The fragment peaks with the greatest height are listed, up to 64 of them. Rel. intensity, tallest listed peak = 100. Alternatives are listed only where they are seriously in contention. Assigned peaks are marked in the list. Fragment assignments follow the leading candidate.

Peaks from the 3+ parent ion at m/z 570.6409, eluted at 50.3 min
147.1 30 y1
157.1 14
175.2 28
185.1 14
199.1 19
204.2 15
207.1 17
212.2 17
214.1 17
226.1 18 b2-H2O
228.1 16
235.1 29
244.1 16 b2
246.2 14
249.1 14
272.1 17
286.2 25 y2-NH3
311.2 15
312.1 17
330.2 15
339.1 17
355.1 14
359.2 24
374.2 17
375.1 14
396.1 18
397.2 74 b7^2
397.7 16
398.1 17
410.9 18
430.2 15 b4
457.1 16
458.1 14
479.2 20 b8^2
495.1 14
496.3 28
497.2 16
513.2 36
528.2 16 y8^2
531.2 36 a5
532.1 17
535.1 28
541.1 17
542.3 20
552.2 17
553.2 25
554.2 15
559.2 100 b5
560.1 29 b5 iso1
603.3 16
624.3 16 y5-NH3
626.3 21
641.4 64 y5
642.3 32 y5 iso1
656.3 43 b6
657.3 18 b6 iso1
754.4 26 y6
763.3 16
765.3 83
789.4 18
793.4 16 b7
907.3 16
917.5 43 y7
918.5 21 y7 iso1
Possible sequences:
1. RSDAEPHYLPQLRK (confidence 98%)
Mods: none | Formula: C75H120N24O22 | Precursor error: -0.0 ppm | Explained intensity: 43% | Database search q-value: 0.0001 | Source protein: Cell division topological specificity factor (minE, P0A736) | Protein positions: 31-44 | Organism: Escherichia coli | Measured neutral mass: 1708.901 Da

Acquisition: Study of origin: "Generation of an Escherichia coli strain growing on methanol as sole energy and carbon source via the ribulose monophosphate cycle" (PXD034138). Organism of origin: Escherichia coli. Sample details: material: cells. enzyme=trypsin. Run on Orbitrap Fusion Lumos. MS2 resolution: low (0.5 m/z tolerance).